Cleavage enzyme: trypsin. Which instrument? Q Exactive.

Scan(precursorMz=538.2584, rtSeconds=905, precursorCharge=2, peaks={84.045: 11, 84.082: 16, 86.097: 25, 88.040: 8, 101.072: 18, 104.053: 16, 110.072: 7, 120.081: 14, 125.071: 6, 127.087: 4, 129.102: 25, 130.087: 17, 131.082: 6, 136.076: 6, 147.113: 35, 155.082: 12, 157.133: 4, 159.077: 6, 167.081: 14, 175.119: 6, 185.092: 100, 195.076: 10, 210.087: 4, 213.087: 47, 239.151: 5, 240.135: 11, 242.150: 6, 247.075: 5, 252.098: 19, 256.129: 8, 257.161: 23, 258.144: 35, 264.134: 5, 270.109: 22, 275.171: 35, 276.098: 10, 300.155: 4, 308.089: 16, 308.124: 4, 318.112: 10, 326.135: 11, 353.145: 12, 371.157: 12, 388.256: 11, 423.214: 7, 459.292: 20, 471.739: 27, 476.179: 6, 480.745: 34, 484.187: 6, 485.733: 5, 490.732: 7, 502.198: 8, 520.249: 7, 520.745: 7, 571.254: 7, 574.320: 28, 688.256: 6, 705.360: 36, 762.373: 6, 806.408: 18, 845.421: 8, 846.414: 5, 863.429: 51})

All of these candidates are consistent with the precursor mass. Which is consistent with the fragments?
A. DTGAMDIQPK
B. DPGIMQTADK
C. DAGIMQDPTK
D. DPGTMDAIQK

Best fit: D

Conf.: firm
Explained peaks: {"Q-17 immonium": 84.045, "K-17 immonium": 84.082, "L/I immonium": 86.097, "a1": 88.040, "Q immonium": 101.072, "M immonium": 104.053, "internal PG-28": 127.087, "y1-18": 129.102, "y1-17": 130.087, "internal GT-28": 131.082, "y1": 147.113, "internal PG": 155.082, "internal GT": 159.077, "a2": 185.092, "b2-18": 195.076, "b2": 213.087, "internal IQ": 242.150, "internal MD": 247.075, "b3-18": 252.098, "internal PGT": 256.129, "y2-18": 257.161, "y2-17": 258.144, "b3": 270.109, "y2": 275.171, "internal DAI": 300.155, "internal MDA": 318.112, "b4-18": 353.145, "b4": 371.157, "y3": 388.256, "y8-18^2": 423.214, "y4": 459.292, "y9-18^2": 471.739, "y9^2": 480.745, "b5-18": 484.187, "b5": 502.198, "y5": 574.320, "b7": 688.256, "y6": 705.360, "y7": 806.408, "y8-18": 845.421, "y8": 863.429}